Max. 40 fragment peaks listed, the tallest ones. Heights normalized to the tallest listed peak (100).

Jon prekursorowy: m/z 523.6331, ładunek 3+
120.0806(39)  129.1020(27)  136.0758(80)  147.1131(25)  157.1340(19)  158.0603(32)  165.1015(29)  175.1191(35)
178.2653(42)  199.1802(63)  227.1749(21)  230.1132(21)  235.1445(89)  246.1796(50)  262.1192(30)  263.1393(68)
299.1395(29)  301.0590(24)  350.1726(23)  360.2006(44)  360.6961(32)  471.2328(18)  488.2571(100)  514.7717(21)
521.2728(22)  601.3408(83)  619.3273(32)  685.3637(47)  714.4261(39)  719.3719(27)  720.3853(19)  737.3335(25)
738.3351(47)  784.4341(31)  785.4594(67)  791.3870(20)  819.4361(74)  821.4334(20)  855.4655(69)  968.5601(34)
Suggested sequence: LSRQEAVALLQGQR
ID confidence: 0.99
Mods: none; Elemental formula: C66H117N23O21; Cleavages seen: 7 of 13; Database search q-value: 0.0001; From protein: Adapter molecule crk (Crk, Q64010); Order not fixed by the main ion series: L1-A6, G12-Q13
Fragment matches: 488.2571 (y4) | 601.3408 (y5) | 855.4655 (b8) | 785.4594 (y7) | 685.3637 (b6) | 360.2006 (y3) | 714.4261 (y6) | 175.1191 (y1) | 968.5601 (b9) | 784.4341 (b7) | 471.2328 (y4-NH3)

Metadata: Derived from Mus musculus. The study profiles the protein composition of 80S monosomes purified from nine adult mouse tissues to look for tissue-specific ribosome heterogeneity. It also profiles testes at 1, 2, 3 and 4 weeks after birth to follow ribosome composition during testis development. Recorded for this sample: material: brain; time: adult; extract: 80S ribosome (monosome) proteins. The digest was prepared with trypsin. Mass spectrometer: Orbitrap Fusion Lumos. Fragmentation method: HCD.